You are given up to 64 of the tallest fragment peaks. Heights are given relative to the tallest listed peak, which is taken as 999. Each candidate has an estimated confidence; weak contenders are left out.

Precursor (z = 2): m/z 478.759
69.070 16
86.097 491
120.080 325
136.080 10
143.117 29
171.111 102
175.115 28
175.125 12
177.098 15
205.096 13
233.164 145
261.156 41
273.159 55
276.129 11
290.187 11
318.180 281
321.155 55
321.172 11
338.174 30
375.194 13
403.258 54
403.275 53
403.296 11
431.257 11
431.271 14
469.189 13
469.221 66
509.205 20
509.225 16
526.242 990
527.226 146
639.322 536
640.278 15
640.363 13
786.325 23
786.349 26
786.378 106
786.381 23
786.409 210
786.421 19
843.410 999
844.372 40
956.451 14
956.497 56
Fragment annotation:
  175.115 y1
  338.174 y2
  469.221 y3
  526.242 y4
  639.322 y5
  786.381 y6
  843.410 y7
  171.111 b2
  318.180 b3
  431.271 b4
  321.155 y2-NH3
  509.225 y4-NH3
  143.117 a2
  290.187 a3
  956.497 precursor
  177.098 internal GF-CO
  205.096 internal GF
  233.164 internal FI-CO
  261.156 internal FI
  375.194 internal GFIG
  86.097 Imm-L/I
  120.080 Imm-F
Possible peptides:
1. IGFIGMYR (confidence 0.99)
Bond coverage: 7 of 7 | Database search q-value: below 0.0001 | Protein: Uracil phosphoribosyltransferase (upp, A5VIQ0) | Protein positions: 97-104 | Measured neutral mass: 955.503 Da

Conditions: Sample details: organism: Lactobacillus reuteri; strain: ATCC 23272; material: cell pellet; time: 60 h growth; medium: MRS broth, anaerobic. Proteins were cut into peptides with trypsin. Mass spectrometer: TripleTOF 5600.